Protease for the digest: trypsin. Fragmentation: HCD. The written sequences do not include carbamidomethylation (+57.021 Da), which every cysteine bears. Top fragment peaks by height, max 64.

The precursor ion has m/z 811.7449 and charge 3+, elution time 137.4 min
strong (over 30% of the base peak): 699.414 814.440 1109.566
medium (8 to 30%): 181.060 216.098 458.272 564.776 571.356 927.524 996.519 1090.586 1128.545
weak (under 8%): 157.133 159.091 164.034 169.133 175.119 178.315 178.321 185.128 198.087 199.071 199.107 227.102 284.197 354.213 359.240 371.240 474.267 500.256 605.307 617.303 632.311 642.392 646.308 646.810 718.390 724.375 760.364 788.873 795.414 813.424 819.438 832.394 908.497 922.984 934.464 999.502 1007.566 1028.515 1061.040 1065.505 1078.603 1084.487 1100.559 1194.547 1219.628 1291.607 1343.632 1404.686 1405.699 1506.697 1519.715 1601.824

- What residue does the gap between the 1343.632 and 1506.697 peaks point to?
  The gap equals 163.065 and corresponds to tyrosine (Y), which has a residue mass of 163.063.

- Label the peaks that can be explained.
  int AL-CO (157.133) | imm(W) (159.091) | y1+ (175.119) | int AL (185.128) | b2-H2O+ (198.087) | b2-NH3+ (199.071) | int PE-CO (199.107) | b2+ (216.098) | int PE (227.102) | y3-NH3+ (354.213) | y3+ (371.240) | y4+ (458.272) | y5+ (571.356) | int PEFSR (617.303) | y6+ (642.392) | y7+ (699.414) | y8+ (814.440) | b7+ (832.394) | y16++ (922.984) | y9+ (927.524) | y17++ (996.519) | b9+ (1028.515) | y18++ (1061.040) | y10+ (1090.586) | y19-H2O++ (1100.559) | y19++ (1109.566) | y11+ (1219.628) | b11+ (1343.632) | y12+ (1405.699) | b12+ (1506.697) | y14+ (1601.824)

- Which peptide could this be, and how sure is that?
  SQPEFSRPVWEYLDGALSPVR (0.99)

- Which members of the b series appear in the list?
  b2, b7, b9, b11 and b12.

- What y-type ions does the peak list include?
  y1, y3, y4, y5, y6, y7, y8, y9, y10, y11, y12, y14, y16, y17, y18 and y19.

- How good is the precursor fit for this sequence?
  m/z (calc) = 811.7448; error = +0.2 ppm.